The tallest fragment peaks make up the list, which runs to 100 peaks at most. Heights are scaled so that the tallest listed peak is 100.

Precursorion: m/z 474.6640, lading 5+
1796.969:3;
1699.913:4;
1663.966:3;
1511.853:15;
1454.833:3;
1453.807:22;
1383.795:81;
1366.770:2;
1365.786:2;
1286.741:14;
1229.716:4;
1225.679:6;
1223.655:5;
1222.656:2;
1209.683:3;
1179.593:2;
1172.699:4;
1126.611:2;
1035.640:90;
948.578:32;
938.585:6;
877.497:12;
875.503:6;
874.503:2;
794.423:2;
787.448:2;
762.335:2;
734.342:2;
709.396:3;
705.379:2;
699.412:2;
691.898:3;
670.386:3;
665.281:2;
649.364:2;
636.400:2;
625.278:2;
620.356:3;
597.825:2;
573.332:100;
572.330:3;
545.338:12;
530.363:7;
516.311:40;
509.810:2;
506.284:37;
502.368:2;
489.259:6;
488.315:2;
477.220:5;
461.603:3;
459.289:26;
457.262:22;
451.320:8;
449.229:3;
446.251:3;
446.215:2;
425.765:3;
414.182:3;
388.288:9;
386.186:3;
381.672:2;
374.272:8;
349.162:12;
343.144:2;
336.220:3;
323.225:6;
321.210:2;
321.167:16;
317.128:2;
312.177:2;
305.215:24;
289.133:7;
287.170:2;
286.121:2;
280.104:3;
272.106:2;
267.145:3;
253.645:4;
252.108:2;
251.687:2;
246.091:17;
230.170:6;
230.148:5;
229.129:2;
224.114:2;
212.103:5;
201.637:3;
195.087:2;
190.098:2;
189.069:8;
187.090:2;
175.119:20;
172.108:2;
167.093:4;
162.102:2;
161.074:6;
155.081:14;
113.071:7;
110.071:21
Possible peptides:
- [+304.2071]-PGGGPGMGAPGGHPK[+304.2071]PPHR (prob. 99%)
Mods: a TMTpro tag on the N-terminus and a TMTpro tag on K15 | Formula: C92[13C]14H167N29[15N]4O26S | Calculated monoisotopic mass: 2368.2832 Da | Precursor error: +0.2 ppm | Cleavages seen: 15 of 18 | Order not shown by the fragments: P1-G2, G6-M7
Annotated peaks:
mz,ion
175.119,y_1
312.177,y_2
506.284,y_4
253.645,y_4^2
938.585,y_5
1035.640,y_6
1172.699,y_7
1229.716,y_8
1286.741,y_9
1383.795,y_10
1454.833,y_11
1511.853,y_12
1699.913,y_14
1796.969,y_15
459.289,b_2
516.311,b_3
573.332,b_4
670.386,b_5
489.259,y_4-NH3
509.810,y_6-NH3^2
1366.770,y_10-NH3
709.396,b_6-H2O
1179.593,b_12-H2O
374.272,a_1
488.315,a_3
545.338,a_4
155.081,int GP
161.074,int GM-CO
167.093,int GH-CO
189.069,int GM
195.087,int GH
212.103,int GGP
246.091,int GMG
252.108,int GGH
286.121,int PGM
317.128,int GMGA
343.144,int GPGM
349.162,int PGGH
414.182,int PGMGA
446.215,int PGGHP
502.368,int PK[+304.2071]-CO
530.363,int PK[+304.2071]
110.071,Imm-H
305.215,cleaved tag

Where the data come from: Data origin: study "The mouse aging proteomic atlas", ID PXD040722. In terms of species, the sample is from Mus musculus. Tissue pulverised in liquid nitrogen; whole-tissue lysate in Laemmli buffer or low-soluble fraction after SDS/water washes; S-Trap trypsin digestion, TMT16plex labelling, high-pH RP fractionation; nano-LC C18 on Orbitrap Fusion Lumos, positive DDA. Sample conditions: strain: C57BL/6J; genotype: wild type; mixed in run: ages 6, 15, 24 and 30 months. The protein sample was treated with trypsin for digestion. Instrument of acquisition: Orbitrap Fusion Lumos.